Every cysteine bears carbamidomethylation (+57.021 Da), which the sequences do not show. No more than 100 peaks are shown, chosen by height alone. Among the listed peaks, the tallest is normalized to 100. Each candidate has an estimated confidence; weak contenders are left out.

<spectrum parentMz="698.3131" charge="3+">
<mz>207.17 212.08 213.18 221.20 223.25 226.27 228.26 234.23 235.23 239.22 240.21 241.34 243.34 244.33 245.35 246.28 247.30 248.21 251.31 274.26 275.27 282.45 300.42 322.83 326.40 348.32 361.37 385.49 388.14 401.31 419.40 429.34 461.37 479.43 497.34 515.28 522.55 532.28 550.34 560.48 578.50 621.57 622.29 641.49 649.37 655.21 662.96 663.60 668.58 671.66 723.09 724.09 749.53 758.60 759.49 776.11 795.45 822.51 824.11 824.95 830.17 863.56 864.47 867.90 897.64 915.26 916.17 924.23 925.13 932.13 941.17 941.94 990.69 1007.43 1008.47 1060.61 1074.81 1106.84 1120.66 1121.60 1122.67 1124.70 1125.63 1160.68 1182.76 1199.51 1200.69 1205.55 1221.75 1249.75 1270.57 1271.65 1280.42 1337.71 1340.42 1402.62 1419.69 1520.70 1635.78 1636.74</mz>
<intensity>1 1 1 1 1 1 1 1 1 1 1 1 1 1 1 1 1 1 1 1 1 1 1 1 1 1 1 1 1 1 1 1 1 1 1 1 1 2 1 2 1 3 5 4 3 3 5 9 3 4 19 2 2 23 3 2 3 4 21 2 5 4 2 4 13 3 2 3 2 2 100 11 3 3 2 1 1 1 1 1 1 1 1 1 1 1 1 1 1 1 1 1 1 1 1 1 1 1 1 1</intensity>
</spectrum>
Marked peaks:
y7 822.51
y12++ 723.09
y13++ 758.60
y14++ 824.11
y15++ 897.64
y16++ 941.17
y17++ 990.69
b6 649.37
y13-H2O++ 749.53
Ranking:
#1 LVSFMAPIDHCTMNDDAR, probability 0.99
Chemical formula: C87H137N25O29S3
Calculated mass: 2091.9176 Da
From protein: Protein AATF (AATF, Q5ZIM6)
Organism: Gallus gallus
Precursor neutral mass: 2091.917 Da

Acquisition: The origin of the sample is Gallus gallus. Digest: trypsin. Note that the instrument was LTQ Orbitrap Velos. Fragment tolerance: 0.5 m/z.